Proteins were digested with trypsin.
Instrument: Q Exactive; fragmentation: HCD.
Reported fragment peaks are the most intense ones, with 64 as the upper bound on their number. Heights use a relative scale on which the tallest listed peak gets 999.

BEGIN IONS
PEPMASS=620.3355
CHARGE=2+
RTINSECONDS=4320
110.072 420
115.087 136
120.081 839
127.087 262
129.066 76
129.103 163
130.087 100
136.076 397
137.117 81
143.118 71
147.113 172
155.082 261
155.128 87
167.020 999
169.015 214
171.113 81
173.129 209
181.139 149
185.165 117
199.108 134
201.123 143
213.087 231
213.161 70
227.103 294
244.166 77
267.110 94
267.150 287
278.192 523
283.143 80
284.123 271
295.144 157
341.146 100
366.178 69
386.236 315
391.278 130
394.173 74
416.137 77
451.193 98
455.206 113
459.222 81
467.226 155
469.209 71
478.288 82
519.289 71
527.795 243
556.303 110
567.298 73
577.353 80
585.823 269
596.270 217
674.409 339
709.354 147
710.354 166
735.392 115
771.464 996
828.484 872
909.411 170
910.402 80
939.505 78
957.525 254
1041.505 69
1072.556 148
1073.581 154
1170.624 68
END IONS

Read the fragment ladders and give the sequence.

The 2+ precursor at m/z 620.3355 corresponds to a neutral mass of 1238.656 Da.

We read the y series from the C-terminus, starting from water plus a proton (19.018):
y1 181.139: +162.121 = R(+6.02)
y2 278.192: +97.053 = P
y3 391.278: +113.086 = L/I
y4 577.353: +186.075 = W
y5 674.409: +97.056 = P
y6 771.464: +97.055 = P
y7 828.484: +57.020 = G
y8 957.525: +129.041 = E
From the final y ion to the whole peptide (MH+): 282.14 = residues left unassigned

b series | from N-terminus | start H+ (1.007):
b? 129.066: +128.059 = a gap that fits Q, or A + G (order open)
b? 283.143: +154.077 = a gap that fits G + P (order open)
b? 469.209: +186.066 = a gap that fits W, or A + D, or E + G (order open)

Partial sequence: [128.059 Da][154.077 Da]EGPPWLPR(+6). Read L as L or I.

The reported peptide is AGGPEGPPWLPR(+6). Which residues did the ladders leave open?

The gap of 128.059 is AG, calculated 128.059.
The gap of 154.077 is GP, calculated 154.074.
Calculated mass 1238.650 Da; observed 1238.656 Da.

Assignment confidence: 0.99
Matched peaks:
b2	129.07
y1	181.14
y2	278.19
b4	283.14
GPE internal	284.12
GGPE internal	341.15
y6++	386.24
y3	391.28
b5-H2O	394.17
b6-H2O	451.19
b6	469.21
y9++	527.80
y10++	556.30
y4	577.35
y5	674.41
y6	771.46
y7	828.48
y8	957.53